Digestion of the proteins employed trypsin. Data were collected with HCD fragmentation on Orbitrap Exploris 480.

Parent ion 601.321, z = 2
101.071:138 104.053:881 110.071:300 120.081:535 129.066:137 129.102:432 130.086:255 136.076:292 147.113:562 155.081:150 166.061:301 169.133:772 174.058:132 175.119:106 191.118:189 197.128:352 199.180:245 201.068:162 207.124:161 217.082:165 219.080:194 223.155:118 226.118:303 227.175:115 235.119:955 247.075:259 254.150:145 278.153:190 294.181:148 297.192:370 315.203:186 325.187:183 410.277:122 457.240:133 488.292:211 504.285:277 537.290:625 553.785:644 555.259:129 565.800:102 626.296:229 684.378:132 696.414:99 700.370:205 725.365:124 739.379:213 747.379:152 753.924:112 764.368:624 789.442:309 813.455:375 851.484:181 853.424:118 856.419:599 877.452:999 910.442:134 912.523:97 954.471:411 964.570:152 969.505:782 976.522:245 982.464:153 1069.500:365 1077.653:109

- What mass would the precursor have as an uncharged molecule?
  Neutral mass: 1200.627 Da; formula: (m/z − 1.00728) × 2.

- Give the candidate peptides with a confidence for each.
  AGPVLM[Oxidation]EPIMK
How sure: highly likely
Other candidates: AGPVLMEPIM[Oxidation]K (less likely)
The doubt is over which residue is modified.

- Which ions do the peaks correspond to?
  147.11: y1
278.15: y2
488.29: y4
764.37: y6
877.45: y7
976.52: y8
537.29: y9++
565.80: y10++
129.07: b2
226.12: b3
325.19: b4
129.10: y1-H2O
130.09: y1-NH3
700.37: y6-CH4SO
813.46: y7-CH4SO
912.52: y8-CH4SO
101.07: a2
297.19: a4
254.15: internal-GPV
104.05: Imm-M
Likely co-fragmented peptide: MDGGTLANYMK (2+, m/z 600.77): b2 247.08, y4 555.26, y5 626.30, y6 739.38, y9 954.47, y10 1069.50